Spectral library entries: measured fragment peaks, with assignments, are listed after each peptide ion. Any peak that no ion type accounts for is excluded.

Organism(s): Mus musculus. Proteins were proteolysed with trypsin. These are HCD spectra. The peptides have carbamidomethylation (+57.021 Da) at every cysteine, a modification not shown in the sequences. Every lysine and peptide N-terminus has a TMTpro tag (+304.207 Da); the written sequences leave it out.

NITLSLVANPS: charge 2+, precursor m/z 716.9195
pic 171.113 / 2 [int(VA)]; pic 183.113 / 3 [int(LS-H2O)]; pic 185.092 / 4 [y2-H2O]; pic 201.123 / 2 [int(LS)]; pic 203.102 / 100 [y2]; pic 285.155 / 2 [int(VAN)]; pic 299.135 / 4 [y3-H2O]; pic 300.119 / 6 [y3-NH3]; pic 317.145 / 7 [y3]; pic 419.257 / 7 [b1];
pic 504.346 / 3 [a2]; pic 532.342 / 20 [b2]; pic 615.378 / 5 [b3-H2O]; pic 633.389 / 22 [b3]; pic 728.462 / 5 [b4-H2O]; pic 746.473 / 24 [b4]; pic 815.494 / 56 [b5-H2O]; pic 833.505 / 49 [b5]; pic 918.595 / 5 [a6]; pic 928.578 / 27 [b6-H2O];
pic 946.589 / 45 [b6]; pic 1017.663 / 2 [a7]; pic 1045.657 / 36 [b7]; pic 1116.693 / 36 [b8]; pic 1202.745 / 4 [a9]; pic 1213.710 / 3 [b9-NH3]; pic 1230.738 / 25 [b9]
Match probability: 99%

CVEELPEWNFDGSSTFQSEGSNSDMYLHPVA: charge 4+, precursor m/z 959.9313
pic 110.071 / 10 [Imm-H]; pic 120.081 / 27 [Imm-F]; pic 136.076 / 6 [Imm-Y]; pic 159.092 / 22 [Imm-W]; pic 169.133 / 5 [int(PV-CO)]; pic 197.129 / 5 [int(PV)]; pic 199.107 / 7 [int(PE-CO)]; pic 227.103 / 21 [int(PE)]; pic 276.135 / 5 [int(FQ)]; pic 286.176 / 11 [y3];
pic 405.224 / 12 [y4-H2O]; pic 413.183 / 8 [int(PEW)]; pic 423.235 / 12 [y4]; pic 465.245 / 11 [b1]; pic 527.225 / 12 [int(PEWN)]; pic 536.318 / 6 [y5]; pic 564.314 / 12 [b2]; pic 674.292 / 6 [int(PEWNF)]; pic 693.356 / 19 [b3]; pic 699.383 / 7 [y6];
pic 789.319 / 7 [int(PEWNFD)]; pic 794.405 / 6 [a4]; pic 822.398 / 77 [b4]; pic 830.421 / 6 [y7]; pic 935.483 / 100 [b5]; pic 945.451 / 6 [y8]; pic 1032.478 / 6 [y9]; pic 1146.521 / 6 [y10]; pic 1161.579 / 25 [b7]; pic 1290.578 / 18 [y12];
pic 1419.619 / 5 [y13]; pic 1506.656 / 11 [y14]
Match probability: 99%

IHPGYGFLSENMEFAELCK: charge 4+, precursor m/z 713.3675
pic 120.081 / 59 [Imm-F]; pic 305.214 / 11 [whole tag]; pic 418.298 / 10 [b1]; pic 451.320 / 100 [y1]; pic 538.796 / 14 [b7 2+]; pic 555.357 / 31 [b2]; pic 595.338 / 20 [b8 2+]; pic 611.350 / 74 [y2]; pic 703.375 / 16 [b10 2+]; pic 760.396 / 48 [b11 2+];
pic 825.917 / 19 [b12 2+]; pic 853.480 / 14 [y4]; pic 890.438 / 59 [b13 2+]
Match probability: 99%

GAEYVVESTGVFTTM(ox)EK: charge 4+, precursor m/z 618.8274
pic 120.081 / 11 [Imm-F]; pic 136.076 / 39 [Imm-Y]; pic 201.123 / 4 [int(VE-CO)]; pic 229.118 / 10 [int(VE)]; pic 332.204 / 5 [y3-CH4SO 2+]; pic 364.203 / 10 [y3 2+]; pic 414.727 / 8 [y4 2+]; pic 433.273 / 4 [b2]; pic 451.320 / 31 [y1]; pic 465.251 / 3 [y5 2+];
pic 529.780 / 5 [y6-H2O 2+]; pic 538.785 / 7 [y6 2+]; pic 562.316 / 43 [b3]; pic 562.352 / 4 [y2-H2O]; pic 580.363 / 34 [y2]; pic 663.400 / 7 [y3-CH4SO]; pic 697.385 / 6 [a4]; pic 725.379 / 100 [b4]; pic 727.397 / 20 [y3]; pic 764.448 / 6 [y4-CH4SO];
pic 796.455 / 3 [a5]; pic 824.448 / 70 [b5]; pic 828.446 / 16 [y4]; pic 865.496 / 7 [y5-CH4SO]; pic 923.516 / 13 [b6]; pic 929.494 / 17 [y5]; pic 1012.564 / 6 [y6-CH4SO]; pic 1052.558 / 5 [b7]; pic 1076.562 / 15 [y6]
Match probability: 99%